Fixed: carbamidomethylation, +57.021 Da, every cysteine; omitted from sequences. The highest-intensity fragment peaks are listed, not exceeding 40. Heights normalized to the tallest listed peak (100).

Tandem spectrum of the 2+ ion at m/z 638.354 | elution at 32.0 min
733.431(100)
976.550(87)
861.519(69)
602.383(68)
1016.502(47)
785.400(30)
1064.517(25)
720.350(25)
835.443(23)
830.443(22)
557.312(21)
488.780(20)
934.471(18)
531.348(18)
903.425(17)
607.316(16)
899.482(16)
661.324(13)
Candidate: ADIDKMATGLIK (99%)
Mods: none; Molecular formula: C55H98N14O18S; Calculated mass: 1274.6904 Da; Matched intensity: 67%; Measured neutral mass: 1274.693 Da; Residues the ladder does not order: A1-I3, T8-G9, I11-K12
What each peak is: 531.348 is y5+, 602.383 is y6+, 733.431 is y7+, 861.519 is y8+, 976.550 is y9+, 488.780 is y9++, 903.425 is b9+, 1016.502 is b10+

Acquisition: The sample is from Arabidopsis thaliana. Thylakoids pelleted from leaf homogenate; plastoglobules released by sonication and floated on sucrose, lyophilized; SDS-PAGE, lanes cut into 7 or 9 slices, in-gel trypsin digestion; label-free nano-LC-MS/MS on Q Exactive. Recorded for this sample: strain: Col-0; time: 2.5 weeks growth; medium: soil, 16 hour photoperiod. Protease used: trypsin. What were the spectra measured on? Q Exactive.